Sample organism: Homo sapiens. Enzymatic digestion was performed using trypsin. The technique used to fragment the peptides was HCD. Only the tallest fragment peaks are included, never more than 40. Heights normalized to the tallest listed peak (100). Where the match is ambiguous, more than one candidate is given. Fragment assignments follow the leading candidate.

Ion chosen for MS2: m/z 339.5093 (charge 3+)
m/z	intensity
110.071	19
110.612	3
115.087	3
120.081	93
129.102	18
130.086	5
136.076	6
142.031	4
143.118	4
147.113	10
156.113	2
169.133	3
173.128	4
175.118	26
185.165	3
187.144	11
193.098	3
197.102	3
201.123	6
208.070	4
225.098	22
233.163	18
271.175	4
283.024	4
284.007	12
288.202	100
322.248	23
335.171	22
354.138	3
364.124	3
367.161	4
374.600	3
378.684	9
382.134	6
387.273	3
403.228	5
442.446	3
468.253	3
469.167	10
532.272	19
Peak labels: 110.071 [Imm-H]; 120.081 [Imm-F]; 173.128 [internal-IS-CO]; 175.118 [y1]; 197.102 [internal-SH-CO]; 201.123 [internal-IS]; 225.098 [internal-SH]; 233.163 [a2]; 271.175 [y2-NH3]; 288.202 [y2]; 335.171 [y5(2+)]; 354.138 [internal-SHQ[Deamidated]]; 378.684 [y6(2+)]; 382.134 [internal-HQ[Deamidated]D]; 403.228 [y3]; 469.167 [internal-SHQ[Deamidated]D]; 532.272 [y4]
Assignment: FISHQ[Deamidated]DIR
Reliability: 0.80
Not ruled out: FLSHEDLR, probability 0.20